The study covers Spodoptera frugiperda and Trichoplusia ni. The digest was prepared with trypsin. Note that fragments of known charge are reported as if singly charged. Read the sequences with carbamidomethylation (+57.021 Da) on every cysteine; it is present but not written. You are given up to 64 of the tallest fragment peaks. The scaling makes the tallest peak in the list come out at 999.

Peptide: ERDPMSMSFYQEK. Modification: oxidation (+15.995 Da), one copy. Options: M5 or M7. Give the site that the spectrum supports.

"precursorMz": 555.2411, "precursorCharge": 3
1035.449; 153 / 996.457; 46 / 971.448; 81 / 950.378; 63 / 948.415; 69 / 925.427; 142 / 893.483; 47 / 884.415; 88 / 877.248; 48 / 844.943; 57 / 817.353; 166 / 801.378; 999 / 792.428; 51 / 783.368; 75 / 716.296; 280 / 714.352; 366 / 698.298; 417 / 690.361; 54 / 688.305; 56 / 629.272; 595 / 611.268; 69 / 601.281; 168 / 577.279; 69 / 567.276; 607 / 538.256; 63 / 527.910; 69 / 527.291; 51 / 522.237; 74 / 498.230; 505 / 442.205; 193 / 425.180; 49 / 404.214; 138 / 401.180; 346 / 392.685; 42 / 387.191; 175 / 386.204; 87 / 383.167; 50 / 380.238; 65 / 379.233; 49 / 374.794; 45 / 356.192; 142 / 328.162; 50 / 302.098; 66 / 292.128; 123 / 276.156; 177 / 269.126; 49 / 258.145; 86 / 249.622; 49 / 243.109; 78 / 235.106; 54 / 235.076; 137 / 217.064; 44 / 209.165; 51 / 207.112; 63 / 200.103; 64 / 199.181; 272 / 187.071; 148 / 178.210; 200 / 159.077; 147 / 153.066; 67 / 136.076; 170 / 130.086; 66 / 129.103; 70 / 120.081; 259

M7 accounts for b5 at 629.272, b6 at 716.296 and y8 at 1035.449, which M5 cannot do. The modification is on M7: ERDPMSM[Oxidation]SFYQEK.

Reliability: 99%
Ions assigned: y2 = 276.16 | y3 = 404.21 | y4 = 567.28 | y5 = 714.35 | y6 = 801.38 | y7 = 948.42 | y8 = 1035.45 | b3 = 401.18 | b4 = 498.23 | b4 2+ = 249.62 | b5 = 629.27 | b6 = 716.30 | b8 = 950.38 | y1-H2O = 129.10 | y1-NH3 = 130.09 | y2-H2O = 258.15 | y3-H2O = 386.20 | y3-NH3 = 387.19 | y6-H2O = 783.37 | y6-NH3 2+ = 392.69 | y7-CH4SO = 884.42 | y8-CH4SO = 971.45 | b2-NH3 = 269.13 | b3-H2O = 383.17 | b5-H2O = 611.27 | b6-H2O = 698.30 | a5 = 601.28 | a6 = 688.31 | int(SF-CO) = 207.11 | int(SM[Oxidation]-H2O) = 217.06 | int(SM[Oxidation]) = 235.08 | int(SF) = 235.11 | int(YQ) = 292.13 | imm. F = 120.08 | imm. Y = 136.08